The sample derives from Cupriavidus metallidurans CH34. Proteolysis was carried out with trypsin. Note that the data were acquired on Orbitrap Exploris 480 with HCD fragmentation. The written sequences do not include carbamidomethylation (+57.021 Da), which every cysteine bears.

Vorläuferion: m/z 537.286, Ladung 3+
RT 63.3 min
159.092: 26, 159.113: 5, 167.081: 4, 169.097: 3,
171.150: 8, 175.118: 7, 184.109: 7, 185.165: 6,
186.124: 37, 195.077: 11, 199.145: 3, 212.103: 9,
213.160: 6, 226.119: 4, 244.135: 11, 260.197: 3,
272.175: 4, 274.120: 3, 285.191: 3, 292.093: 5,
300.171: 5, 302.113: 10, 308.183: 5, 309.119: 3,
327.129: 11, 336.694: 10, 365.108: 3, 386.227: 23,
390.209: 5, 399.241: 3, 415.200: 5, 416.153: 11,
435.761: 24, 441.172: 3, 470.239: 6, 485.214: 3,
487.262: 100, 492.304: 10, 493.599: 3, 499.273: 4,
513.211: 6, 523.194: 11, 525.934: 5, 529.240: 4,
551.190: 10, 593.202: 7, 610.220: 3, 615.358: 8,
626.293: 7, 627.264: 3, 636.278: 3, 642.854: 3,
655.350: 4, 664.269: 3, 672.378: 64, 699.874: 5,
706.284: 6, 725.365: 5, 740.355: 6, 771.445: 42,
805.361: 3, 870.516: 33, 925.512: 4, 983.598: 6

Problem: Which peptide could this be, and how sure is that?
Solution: NPNDWIVVGKPQSR
Conf.: 0.99

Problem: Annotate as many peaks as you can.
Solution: 175.118 [y1] | 390.209 [y3] | 487.262 [y4] | 244.135 [y4^2] | 615.358 [y5] | 308.183 [y5^2] | 672.378 [y6] | 336.694 [y6^2] | 771.445 [y7] | 386.227 [y7^2] | 870.516 [y8] | 435.761 [y8^2] | 983.598 [y9] | 492.304 [y9^2] | 642.854 [y11^2] | 699.874 [y12^2] | 499.273 [y13^3] | 212.103 [b2] | 441.172 [b4] | 470.239 [y4-17] | 655.350 [y6-17] | 195.077 [b2-17] | 309.119 [b3-17] | 610.220 [b5-17] | 184.109 [a2] | 171.150 [VV-28 internal] | 185.165 [IV-28 internal] | 186.124 [GK internal] | 199.145 [VV internal] | 213.160 [IV internal] | 226.119 [PQ internal] | 272.175 [WI-28 internal] | 274.120 [DW-28 internal] | 285.191 [VGK internal] | 300.171 [WI internal] | 302.113 [DW internal] | 327.129 [PND internal] | 399.241 [WIV internal] | 415.200 [DWI internal] | 513.211 [PNDW internal] | 529.240 [NDWI internal] | 626.293 [PNDWI internal] | 725.365 [PNDWIV internal] | 159.092 [W immonium]